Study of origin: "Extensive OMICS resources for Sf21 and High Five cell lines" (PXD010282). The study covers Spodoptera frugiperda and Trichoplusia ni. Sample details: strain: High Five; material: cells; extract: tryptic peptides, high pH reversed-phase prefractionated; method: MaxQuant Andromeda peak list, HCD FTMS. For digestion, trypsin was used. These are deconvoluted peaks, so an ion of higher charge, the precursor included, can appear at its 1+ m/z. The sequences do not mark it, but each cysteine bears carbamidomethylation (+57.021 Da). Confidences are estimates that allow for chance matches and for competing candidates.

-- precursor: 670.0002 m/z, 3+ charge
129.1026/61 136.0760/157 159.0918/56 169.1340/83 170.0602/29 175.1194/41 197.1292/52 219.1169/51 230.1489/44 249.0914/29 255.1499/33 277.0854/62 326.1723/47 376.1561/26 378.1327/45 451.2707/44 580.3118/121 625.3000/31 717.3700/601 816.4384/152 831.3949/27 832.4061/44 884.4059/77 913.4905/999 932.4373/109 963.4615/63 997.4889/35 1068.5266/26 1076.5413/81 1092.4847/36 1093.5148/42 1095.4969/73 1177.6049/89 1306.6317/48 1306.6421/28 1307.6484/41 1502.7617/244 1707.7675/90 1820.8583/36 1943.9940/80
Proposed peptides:
1) M(+15.99)ETKPVETYPVHEYLR (confidence 99%)
Calculated monoisotopic mass: 2006.9772 Da; Error: +0.8 ppm; Intensity explained: 79%; Stretches of unproven order: M1-E2, P5-V6, Y14-L15
Peak assignments:
129.1026/61[none] 136.0760/157[immonium Y] 159.0918/56[none] 169.1340/83[PV-CO internal] 170.0602/29[none] 175.1194/41[y1] 197.1292/52[PV internal] 219.1169/51[none] 230.1489/44[TK internal] 249.0914/29[a2] 255.1499/33[none] 277.0854/62[b2] 326.1723/47[PVE internal] 376.1561/26[none] 378.1327/45[b3] 451.2707/44[y3] 580.3118/121[y4] 625.3000/31[none] 717.3700/601[y5] 816.4384/152[y6] 831.3949/27[b7] 832.4061/44[none] 884.4059/77[none] 913.4905/999[y7] 932.4373/109[b8] 963.4615/63[none] 997.4889/35[none] 1068.5266/26[none] 1076.5413/81[y8] 1092.4847/36[none] 1093.5148/42[none] 1095.4969/73[b9] 1177.6049/89[y9] 1306.6317/48[none] 1306.6421/28[y10] 1307.6484/41[y10 isotope] 1502.7617/244[y12] 1707.7675/90[none] 1820.8583/36[none] 1943.9940/80[none]